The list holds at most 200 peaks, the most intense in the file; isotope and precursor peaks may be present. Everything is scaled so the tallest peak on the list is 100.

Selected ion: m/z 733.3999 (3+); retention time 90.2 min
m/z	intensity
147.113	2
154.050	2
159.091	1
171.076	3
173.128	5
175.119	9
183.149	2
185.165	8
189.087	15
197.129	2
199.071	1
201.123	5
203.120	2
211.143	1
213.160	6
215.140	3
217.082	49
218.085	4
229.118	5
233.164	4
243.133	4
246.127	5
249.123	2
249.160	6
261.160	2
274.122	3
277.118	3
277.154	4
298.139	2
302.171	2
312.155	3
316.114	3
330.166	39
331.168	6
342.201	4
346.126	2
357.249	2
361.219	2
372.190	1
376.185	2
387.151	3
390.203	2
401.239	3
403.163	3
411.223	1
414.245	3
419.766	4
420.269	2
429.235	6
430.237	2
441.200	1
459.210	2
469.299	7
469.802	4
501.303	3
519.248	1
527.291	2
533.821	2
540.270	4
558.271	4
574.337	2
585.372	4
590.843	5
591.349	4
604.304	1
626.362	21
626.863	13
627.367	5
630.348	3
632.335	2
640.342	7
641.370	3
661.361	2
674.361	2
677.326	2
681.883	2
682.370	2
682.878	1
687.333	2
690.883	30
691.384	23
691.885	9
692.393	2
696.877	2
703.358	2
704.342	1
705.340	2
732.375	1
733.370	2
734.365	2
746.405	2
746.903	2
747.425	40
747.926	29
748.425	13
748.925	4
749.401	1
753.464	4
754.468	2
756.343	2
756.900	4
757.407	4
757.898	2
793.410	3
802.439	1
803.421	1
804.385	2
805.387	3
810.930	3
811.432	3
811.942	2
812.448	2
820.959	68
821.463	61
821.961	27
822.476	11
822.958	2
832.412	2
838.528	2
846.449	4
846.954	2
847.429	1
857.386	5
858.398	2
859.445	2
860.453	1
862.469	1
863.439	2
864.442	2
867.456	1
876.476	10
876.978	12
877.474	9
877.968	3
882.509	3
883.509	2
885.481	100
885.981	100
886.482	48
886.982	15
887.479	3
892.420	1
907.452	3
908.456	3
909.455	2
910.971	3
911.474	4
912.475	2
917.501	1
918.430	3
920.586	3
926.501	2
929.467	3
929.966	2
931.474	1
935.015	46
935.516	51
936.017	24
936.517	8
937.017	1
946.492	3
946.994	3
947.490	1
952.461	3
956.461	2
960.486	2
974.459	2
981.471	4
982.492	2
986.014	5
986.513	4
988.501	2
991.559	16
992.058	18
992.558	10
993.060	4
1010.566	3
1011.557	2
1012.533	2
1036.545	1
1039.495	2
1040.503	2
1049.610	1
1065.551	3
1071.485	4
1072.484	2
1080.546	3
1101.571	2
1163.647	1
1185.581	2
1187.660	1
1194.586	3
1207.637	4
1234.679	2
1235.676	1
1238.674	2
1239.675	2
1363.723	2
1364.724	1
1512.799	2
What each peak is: 175.119 [y1 +R], 585.372 [y5], 838.528 [y7 +PR], 419.766 [y7^2], 469.299 [y8^2 +V], 533.821 [y9^2 +E], 590.843 [y10^2 +N], 626.362 [y11^2 +A], 690.883 [y12^2 +E], 747.425 [y13^2 +L], 820.959 [y14^2 +F], 885.481 [y15^2 +E], 935.015 [y16^2 +V], 991.559 [y17^2 +L], 217.082 [b2 +SE], 330.166 [b3 +L], 429.235 [b4 +V], 558.271 [b5 +E], 705.340 [b6 +F], 1012.533 [b18^2], 1049.610 [y9-NH3], 1163.647 [y10-NH3], 1234.679 [y11-NH3], 1363.723 [y12-NH3], 681.883 [y12-H2O^2], 682.370 [y12-NH3^2], 876.476 [y15-H2O^2], 926.501 [y16-NH3^2], 199.071 [b2-H2O], 312.155 [b3-H2O], 411.223 [b4-H2O], 540.270 [b5-H2O], 687.333 [b6-H2O], 929.467 [b8-H2O], 847.429 [b15-NH3^2], 189.087 [a2], 302.171 [a3], 401.239 [a4], 173.128 [int. VT-CO], 185.165 [int. LV-CO], 197.129 [int. VP], 201.123 [int. VT], 213.160 [int. LV], 215.140 [int. TL], 229.118 [int. VE], 233.164 [int. FL-CO], 243.133 [int. EL], 249.123 [int. EF-CO], 261.160 [int. FL], 277.118 [int. EF], 342.201 [int. ELV], 372.190 [int. EFL-H2O], 376.185 [int. VEF], 390.203 [int. EFL], 519.248 [int. EFLE], 218.085 [b2 iso1], 331.168 [b3 iso1], 420.269 [y7^2 iso1], 430.237 [b4 iso1], 469.802 [y8^2 iso1], 591.349 [y10^2 iso1], 626.863 [y11^2 iso1], 627.367 [y11^2 iso2], 682.878 [y12-NH3^2 iso1], 691.384 [y12^2 iso1], 691.885 [y12^2 iso2], 692.393 [y12^2 iso3], 747.926 [y13^2 iso1], 748.425 [y13^2 iso2], 748.925 [y13^2 iso3], 821.463 [y14^2 iso1], 821.961 [y14^2 iso2], 876.978 [y15-H2O^2 iso1], 877.474 [y15-H2O^2 iso2], 877.968 [y15-H2O^2 iso3], 885.981 [y15^2 iso1], 886.482 [y15^2 iso2], 886.982 [y15^2 iso3], 935.516 [y16^2 iso1], 936.017 [y16^2 iso2], 936.517 [y16^2 iso3], 992.058 [y17^2 iso1], 992.558 [y17^2 iso2], 993.060 [y17^2 iso3], 1235.676 [y11-NH3 iso1], 1364.724 [y12-NH3 iso1]
Proposed sequence: SELVEFLEANEVPRPVTLR
Estimated confidence: very strong, 99%
Calculated monoisotopic mass: 2197.1743 Da; Bond coverage: 13 of 18; From protein: 28S rRNA (cytosine(4447)-C(5))-methyltransferase (NOP2, P46087); Residues: 295-313

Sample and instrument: Derived from Homo sapiens. Sample details: strain: NB4; material: cells; medium: RPMI-1640; method: label-free nanoLC-MS/MS, Q Exactive, Top10 HCD. The method of fragmentation was HCD.